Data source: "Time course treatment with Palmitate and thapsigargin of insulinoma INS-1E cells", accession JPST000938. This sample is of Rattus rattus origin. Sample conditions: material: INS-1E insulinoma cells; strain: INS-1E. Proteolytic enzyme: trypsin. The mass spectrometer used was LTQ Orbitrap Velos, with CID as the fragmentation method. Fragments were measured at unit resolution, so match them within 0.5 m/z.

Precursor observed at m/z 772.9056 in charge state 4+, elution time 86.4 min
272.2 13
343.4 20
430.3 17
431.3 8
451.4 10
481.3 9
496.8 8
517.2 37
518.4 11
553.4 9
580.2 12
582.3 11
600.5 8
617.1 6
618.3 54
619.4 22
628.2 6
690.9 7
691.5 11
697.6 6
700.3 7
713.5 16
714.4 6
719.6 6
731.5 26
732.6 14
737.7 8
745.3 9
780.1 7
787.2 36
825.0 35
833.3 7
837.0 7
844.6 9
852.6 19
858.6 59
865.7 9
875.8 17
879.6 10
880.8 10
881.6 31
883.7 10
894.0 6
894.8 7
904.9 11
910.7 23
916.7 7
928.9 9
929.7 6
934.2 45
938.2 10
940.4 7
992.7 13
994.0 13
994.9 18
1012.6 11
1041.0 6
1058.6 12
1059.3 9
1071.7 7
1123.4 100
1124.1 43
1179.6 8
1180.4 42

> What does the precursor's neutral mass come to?
The expression (m/z − 1.00728) × 4 evaluates to 3087.593 Da.

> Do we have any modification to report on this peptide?
Yes, namely an iTRAQ 8-plex tag on the N-terminus and oxidation on M2.

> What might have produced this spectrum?
- (itraq8)-QM(ox)LADLIQFHPGDSLEEILTSSAPR (0.99)

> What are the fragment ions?
  272.2 y2+
  343.4 y3+
  430.3 y4+
  517.2 y5+
  518.4 y5+ M+1
  580.2 b2+
  600.5 y6-H2O+
  618.3 y6+
  619.4 y6+ M+1
  713.5 y7-H2O+
  731.5 y7+
  732.6 y7+ M+1
  844.6 y8+
  879.6 b5+
  894.0 b13++
  992.7 y18++ or b6+
  994.0 b15++
  1058.6 b16++
  1123.4 b17++
  1179.6 b18++

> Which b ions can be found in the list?
b2, b5, b13, b15, b16, b17 and b18.

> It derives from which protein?
IQ motif containing GTPase activating protein 3 (Iqgap3, D3ZCS4, Rattus norvegicus), residues 1372 to 1396.